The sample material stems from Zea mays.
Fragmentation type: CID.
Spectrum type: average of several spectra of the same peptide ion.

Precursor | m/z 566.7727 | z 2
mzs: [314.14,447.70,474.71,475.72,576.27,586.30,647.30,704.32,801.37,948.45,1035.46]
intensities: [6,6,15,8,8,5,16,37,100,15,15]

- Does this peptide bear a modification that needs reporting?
  No, there is none to report.

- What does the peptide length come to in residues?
  The peptide is 11 residues long.

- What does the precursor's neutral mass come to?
  The expression (m/z − 1.00728) × 2 evaluates to 1131.531 Da.

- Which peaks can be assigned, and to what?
  b3-H2O = 314.14, y9++ = 474.71, y5 = 576.27, y6 = 647.30, y7 = 704.32, y8 = 801.37, y9 = 948.45, y10 = 1035.46

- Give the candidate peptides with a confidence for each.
  PSFPGAQDASR - secure

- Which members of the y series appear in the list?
  y5, y6, y7, y8, y9 and y10.

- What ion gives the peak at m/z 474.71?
  What appears at m/z 474.71 is y9++, namely the last 9 residues (FPGAQDASR), charge 2+.